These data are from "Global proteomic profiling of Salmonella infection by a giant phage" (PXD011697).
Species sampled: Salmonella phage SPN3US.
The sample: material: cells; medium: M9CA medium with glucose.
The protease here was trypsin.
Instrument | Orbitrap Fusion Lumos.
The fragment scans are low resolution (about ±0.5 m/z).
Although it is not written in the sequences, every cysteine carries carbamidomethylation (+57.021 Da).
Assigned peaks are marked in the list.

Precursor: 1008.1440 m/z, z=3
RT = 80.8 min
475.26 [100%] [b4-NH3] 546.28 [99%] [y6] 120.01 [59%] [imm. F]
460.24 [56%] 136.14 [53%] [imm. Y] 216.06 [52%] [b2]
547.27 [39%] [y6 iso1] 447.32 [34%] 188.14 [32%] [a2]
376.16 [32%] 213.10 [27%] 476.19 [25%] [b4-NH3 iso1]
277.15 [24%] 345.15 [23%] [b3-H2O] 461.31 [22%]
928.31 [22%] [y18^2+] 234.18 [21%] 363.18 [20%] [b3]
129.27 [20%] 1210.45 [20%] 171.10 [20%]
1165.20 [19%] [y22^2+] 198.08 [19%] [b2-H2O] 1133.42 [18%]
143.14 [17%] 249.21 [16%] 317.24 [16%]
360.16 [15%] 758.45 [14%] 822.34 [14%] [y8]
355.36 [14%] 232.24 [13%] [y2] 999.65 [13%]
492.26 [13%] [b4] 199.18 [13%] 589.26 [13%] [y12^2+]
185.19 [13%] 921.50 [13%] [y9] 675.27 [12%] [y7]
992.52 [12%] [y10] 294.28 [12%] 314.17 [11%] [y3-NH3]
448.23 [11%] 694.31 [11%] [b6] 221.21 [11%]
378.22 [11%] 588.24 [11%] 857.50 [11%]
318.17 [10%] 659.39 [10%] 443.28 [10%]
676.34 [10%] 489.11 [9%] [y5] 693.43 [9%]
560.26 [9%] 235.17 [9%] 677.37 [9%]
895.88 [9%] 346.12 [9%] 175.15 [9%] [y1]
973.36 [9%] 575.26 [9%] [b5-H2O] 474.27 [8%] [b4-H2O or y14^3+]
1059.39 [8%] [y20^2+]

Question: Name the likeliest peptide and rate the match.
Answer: NTFETTPDYVLSAYKDNAAVM(+15.99)EGSAVGR (99%)

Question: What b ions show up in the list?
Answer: b2, b3, b4 and b6.

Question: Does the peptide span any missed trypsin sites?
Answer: Yes, 1; the enzyme did not cut after K15.

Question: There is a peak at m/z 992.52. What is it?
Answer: What appears at m/z 992.52 is y10, namely the last 10 residues (AVMEGSAVGR), charge 1+.